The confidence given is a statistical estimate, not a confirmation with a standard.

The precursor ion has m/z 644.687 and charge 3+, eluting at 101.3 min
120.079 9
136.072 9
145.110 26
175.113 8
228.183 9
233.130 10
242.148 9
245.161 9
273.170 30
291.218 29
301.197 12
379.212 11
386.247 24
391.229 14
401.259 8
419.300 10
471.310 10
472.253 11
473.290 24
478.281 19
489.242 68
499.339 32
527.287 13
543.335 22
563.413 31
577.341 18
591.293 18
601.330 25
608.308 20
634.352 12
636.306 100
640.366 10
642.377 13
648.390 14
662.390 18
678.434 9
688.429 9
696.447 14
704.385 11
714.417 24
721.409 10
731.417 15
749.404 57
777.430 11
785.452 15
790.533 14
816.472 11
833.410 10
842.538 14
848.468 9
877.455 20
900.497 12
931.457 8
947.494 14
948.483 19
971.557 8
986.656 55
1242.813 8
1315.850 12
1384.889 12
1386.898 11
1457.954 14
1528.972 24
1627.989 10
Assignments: 473.29: y4, 601.33: y5 +Q, 714.42: y6 +L, 785.45: y7 +A, 900.50: y8 +D, 273.17: b1 +(+144.10)-Q, 386.25: b2 +I, 499.34: b3 +I, 662.39: b4 +Y, 731.42: b5-H2O, 136.07: Imm-Y
Sequence: (+144.10)-QIIYSPDADALQGQLR
Confidence: strong
Monoisotopic mass: 1931.0234 Da
Share of listed intensity explained: 19%
Backbone bonds with an ion: 9 of 15
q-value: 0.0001
Source protein: Glycosyltransferase family 1 protein (DN052_11295, A0A2W1K313)
Location: 477-492
Organism: Acidithiobacillus ferrooxidans
Order taken from the database: S5-A8, G13-R16

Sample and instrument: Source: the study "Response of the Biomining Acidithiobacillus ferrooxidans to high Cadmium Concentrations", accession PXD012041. Species: Acidithiobacillus ferrooxidans ATCC 53993. Experimental condition: strain: ATCC 53993; material: cells; itraq mix: control (114), adapted to 100 mM CdSO4 (115), 60 min shock in 75 mM CdSO4 (116). Proteins were subjected to digestion with trypsin. Recorded on TripleTOF 5600.